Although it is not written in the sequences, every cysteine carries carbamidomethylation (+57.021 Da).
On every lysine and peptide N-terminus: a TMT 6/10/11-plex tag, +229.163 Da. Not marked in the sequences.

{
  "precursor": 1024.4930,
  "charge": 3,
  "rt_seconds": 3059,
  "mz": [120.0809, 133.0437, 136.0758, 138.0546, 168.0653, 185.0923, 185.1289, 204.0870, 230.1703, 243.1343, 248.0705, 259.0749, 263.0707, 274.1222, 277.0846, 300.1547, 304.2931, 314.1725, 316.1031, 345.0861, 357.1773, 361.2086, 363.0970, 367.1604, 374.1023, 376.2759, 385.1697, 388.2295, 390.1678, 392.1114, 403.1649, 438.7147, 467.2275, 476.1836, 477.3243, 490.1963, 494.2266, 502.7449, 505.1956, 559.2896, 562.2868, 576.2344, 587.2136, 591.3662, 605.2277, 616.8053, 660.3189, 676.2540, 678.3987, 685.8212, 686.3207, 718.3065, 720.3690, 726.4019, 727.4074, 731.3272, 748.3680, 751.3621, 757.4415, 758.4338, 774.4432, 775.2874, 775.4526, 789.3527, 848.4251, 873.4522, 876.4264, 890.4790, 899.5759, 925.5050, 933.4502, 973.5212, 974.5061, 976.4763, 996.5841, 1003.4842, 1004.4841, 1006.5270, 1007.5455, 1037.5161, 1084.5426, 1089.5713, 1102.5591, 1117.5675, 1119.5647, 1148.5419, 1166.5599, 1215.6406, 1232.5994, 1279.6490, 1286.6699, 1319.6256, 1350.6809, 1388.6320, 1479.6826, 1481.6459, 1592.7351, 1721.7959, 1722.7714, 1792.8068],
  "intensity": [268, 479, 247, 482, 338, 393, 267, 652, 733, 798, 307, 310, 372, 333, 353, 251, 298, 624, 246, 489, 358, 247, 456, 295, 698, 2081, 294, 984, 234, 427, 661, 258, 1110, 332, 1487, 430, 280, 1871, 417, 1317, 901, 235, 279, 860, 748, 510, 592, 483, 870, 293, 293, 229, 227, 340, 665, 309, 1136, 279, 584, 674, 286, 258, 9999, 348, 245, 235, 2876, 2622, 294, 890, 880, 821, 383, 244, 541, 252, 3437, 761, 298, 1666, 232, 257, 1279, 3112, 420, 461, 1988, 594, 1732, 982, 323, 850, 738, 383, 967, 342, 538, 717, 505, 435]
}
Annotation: [(376.2759, "y1 +K"), (477.3243, "y2 +T"), (591.3662, "y3 +N"), (678.3987, "y4 +S"), (775.4526, "y5 +P"), (388.2295, "y5++"), (890.4790, "y6 +D"), (1037.5161, "y7 +M[+15.9949]"), (1166.5599, "y8 +E"), (1279.6490, "y9 +L"), (1350.6809, "y10 +A"), (361.2086, "b1 +M"), (562.2868, "b3 +SN"), (748.3680, "b4 +W"), (876.4264, "b5 +Q"), (933.4502, "b6 +G"), (1004.4841, "b7 +A"), (1117.5675, "b8 +I"), (1232.5994, "b9 +D"), (1319.6256, "b10 +S"), (1592.7351, "b12 +CL"), (1721.7959, "b13 +E"), (1792.8068, "b14 +A"), (757.4415, "y5-H2O"), (758.4338, "y5-NH3"), (873.4522, "y6-NH3"), (973.5212, "y7-CH4SO"), (1102.5591, "y8-CH4SO"), (1148.5419, "y8-H2O"), (1215.6406, "y9-CH4SO"), (720.3690, "a4"), (848.4251, "a5"), (1089.5713, "a8"), (185.0923, "internal PS"), (185.1289, "internal AI"), (243.1343, "internal LE"), (248.0705, "internal SC"), (259.0749, "internal EM[+15.9949]-H2O"), (263.0707, "internal M[+15.9949]D"), (274.1222, "internal CL"), (277.0846, "internal EM[+15.9949]"), (300.1547, "internal AID"), (314.1725, "internal LEA"), (345.0861, "internal DSC-H2O"), (357.1773, "internal GAID"), (363.0970, "internal DSC"), (374.1023, "internal EM[+15.9949]D-H2O"), (390.1678, "internal LEM[+15.9949]"), (392.1114, "internal EM[+15.9949]D"), (403.1649, "internal CLE"), (476.1836, "internal IDSC"), (490.1963, "internal SCLE"), (505.1956, "internal LEM[+15.9949]D"), (133.0437, "immonium C(cam)"), (230.1703, "cleaved tag")]
Hits:
#1 MSNWQGAIDSCLEALEM[+15.9949]DPSNTK | 99%
Molecular formula: C123[13C]8H209N31[15N]2O45S3
Calculated mass: 3070.4452 Da
Precursor error: +3.9 ppm
Bonds covered: 20 of 22
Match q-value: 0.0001
Observed mass: 3070.457 Da
Stretches of unproven order: S2-N3, C11-L12

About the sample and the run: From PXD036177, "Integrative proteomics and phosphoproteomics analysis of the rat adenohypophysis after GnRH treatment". Source species: Rattus norvegicus. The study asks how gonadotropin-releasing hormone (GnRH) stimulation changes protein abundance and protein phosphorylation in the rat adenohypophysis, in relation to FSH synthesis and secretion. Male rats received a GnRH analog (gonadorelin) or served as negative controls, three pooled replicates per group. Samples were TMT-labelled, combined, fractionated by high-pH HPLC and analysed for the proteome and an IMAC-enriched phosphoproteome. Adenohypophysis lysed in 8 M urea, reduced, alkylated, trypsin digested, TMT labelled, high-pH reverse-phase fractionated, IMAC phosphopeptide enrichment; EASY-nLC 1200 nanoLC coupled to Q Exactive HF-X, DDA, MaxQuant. Conditions of this sample: material: adenohypophysis; multiplexed conditions: negative control and GnRH (gonadorelin) treated. Proteins were subjected to digestion with trypsin. Frag. method: HCD.